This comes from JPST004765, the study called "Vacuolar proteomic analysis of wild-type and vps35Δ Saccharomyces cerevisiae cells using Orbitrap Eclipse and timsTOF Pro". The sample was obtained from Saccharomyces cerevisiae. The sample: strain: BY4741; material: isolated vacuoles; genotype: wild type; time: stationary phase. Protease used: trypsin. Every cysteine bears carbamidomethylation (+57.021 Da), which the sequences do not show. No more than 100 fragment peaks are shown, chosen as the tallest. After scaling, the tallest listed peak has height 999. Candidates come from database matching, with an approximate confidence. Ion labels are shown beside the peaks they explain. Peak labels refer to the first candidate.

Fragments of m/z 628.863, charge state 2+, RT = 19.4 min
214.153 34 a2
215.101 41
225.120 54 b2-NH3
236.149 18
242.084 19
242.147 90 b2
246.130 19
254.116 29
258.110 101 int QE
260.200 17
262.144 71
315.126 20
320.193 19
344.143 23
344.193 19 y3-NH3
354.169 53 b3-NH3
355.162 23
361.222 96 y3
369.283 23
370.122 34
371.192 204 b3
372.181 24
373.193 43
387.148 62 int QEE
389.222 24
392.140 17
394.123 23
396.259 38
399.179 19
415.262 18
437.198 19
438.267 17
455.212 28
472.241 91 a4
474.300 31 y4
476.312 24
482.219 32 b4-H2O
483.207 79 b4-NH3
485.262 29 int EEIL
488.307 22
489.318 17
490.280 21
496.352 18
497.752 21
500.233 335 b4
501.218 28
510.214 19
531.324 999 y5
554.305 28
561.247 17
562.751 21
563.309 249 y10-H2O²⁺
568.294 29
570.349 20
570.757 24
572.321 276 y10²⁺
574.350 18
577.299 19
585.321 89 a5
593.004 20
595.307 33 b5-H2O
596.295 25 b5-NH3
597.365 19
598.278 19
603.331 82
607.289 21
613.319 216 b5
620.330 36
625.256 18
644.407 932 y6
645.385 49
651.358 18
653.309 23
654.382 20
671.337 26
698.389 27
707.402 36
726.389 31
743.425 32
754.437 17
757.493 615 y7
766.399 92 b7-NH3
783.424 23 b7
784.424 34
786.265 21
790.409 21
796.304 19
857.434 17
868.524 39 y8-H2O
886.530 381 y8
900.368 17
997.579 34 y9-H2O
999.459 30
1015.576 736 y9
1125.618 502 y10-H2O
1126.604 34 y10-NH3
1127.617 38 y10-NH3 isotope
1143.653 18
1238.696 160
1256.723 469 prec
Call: IQEEILGLVSR (confident, 99%)
Modified residues: none
Formula: C55H97N15O18
Calculated mass: 1255.7136 Da
Matched intensity: 80%
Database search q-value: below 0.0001
From protein: N-terminal acetyltransferase B complex subunit MDM20 (MDM20, Q12387)
Measured neutral mass: 1255.711 Da
Residues whose order the peaks leave open: V9-R11